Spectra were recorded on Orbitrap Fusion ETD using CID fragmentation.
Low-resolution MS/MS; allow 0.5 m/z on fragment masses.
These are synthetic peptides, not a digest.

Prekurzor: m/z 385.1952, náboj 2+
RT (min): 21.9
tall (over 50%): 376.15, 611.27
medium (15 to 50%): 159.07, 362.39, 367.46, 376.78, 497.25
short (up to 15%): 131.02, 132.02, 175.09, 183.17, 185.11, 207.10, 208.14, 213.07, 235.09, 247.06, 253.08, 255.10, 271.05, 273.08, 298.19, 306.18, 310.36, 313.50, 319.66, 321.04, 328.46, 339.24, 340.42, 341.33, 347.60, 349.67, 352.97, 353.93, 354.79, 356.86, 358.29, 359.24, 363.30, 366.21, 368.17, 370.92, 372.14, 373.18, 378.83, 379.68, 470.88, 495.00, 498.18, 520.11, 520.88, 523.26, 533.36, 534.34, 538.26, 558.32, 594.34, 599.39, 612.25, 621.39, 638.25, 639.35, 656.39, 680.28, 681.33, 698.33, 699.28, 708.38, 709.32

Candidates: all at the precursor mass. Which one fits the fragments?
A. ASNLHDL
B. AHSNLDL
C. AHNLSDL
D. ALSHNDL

Best fit: A

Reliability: 85%
Alternative assignments: ASNLHLD (confidence 15%)
Peak assignments for the leading candidate:
p-H2O²⁺: 376.15
y5: 611.27
b2: 159.07
y4: 497.25
y5 iso1: 612.25
y6: 698.33
y6²⁺: 349.67
y5²⁺: 306.18
a2: 131.02
b6: 638.25
b5: 523.26
y2: 247.06
b4-H2O: 368.17
b3: 273.08
y4 iso1: 498.18
y6-H2O: 680.28
y6 iso1: 699.28
y3-H2O: 366.21
y5-NH3: 594.34
b6 iso1: 639.35